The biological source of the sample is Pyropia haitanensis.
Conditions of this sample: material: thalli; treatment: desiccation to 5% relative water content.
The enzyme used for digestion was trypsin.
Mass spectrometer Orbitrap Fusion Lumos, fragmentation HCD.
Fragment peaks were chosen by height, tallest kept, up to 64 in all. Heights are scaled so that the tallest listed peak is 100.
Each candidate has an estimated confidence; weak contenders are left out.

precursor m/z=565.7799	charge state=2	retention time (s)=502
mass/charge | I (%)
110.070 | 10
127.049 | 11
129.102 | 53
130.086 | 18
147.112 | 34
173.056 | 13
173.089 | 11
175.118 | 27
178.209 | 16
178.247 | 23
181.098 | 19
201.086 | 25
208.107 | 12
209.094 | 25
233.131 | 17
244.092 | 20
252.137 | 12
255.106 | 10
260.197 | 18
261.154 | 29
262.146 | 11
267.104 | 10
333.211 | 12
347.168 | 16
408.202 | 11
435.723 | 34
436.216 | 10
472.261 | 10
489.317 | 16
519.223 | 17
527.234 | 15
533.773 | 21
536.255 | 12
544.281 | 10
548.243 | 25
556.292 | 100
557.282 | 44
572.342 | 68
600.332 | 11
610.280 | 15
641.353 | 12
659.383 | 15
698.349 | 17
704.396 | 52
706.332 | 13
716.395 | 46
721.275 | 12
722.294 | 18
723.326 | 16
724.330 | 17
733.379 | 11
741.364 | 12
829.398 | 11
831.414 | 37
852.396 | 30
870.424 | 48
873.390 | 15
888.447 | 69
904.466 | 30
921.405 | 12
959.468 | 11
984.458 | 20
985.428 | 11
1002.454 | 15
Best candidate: M[Oxidation]LHETIENK (0.99)
PTMs: oxidation on M1
Molecular formula: C47H79N13O17S
Monoisotopic mass: 1129.5438 Da
Mass error: +1.3 ppm
Matched intensity: 24%
Protein: Uncharacterized protein (I4F81_000607, A0ACC3BJ97)
Protein positions: 24-32
Measured neutral mass: 1129.545 Da
Annotated peaks: imm. H at 110.070 | y1-H2O at 129.102 | y1-NH3 at 130.086 | y1 at 147.112 | a2 at 233.131 | y2 at 261.154 | y7^2 at 435.723 | b4 at 527.234 | b5-H2O at 610.280 | y6 at 733.379 | b6 at 741.364 | b7-H2O at 852.396 | y7 at 870.424 | b8 at 984.458